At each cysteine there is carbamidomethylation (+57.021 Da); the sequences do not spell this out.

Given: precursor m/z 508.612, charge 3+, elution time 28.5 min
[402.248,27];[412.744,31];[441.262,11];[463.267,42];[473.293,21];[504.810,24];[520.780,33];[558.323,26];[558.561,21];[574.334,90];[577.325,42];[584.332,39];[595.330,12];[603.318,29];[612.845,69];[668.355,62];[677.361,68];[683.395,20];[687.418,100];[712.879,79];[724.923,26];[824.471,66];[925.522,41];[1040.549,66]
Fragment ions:
- 402.248: y3
- 412.744: y7^2
- 463.267: y8^2
- 520.780: y9^2
- 574.334: y5
- 577.325: y10^2
- 612.845: y11^2
- 668.355: y12-18^2
- 677.361: y12^2
- 687.418: y6
- 712.879: y13^2
- 824.471: y7
- 925.522: y8
- 1040.549: y9
Peptide candidates:
* VAEALDTHLTAVQR, very high, 99%
Mods: none
Bonds covered: 10 of 13
Neutral mass: 1522.814 Da

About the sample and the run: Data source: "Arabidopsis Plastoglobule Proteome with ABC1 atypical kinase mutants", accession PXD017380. In terms of species, the sample is from Arabidopsis thaliana. Conditions of this sample: strain: Col-0; time: 2.5 weeks growth; medium: soil, 16 hour photoperiod. Cleavage enzyme: trypsin. Instrument for these spectra: Q Exactive.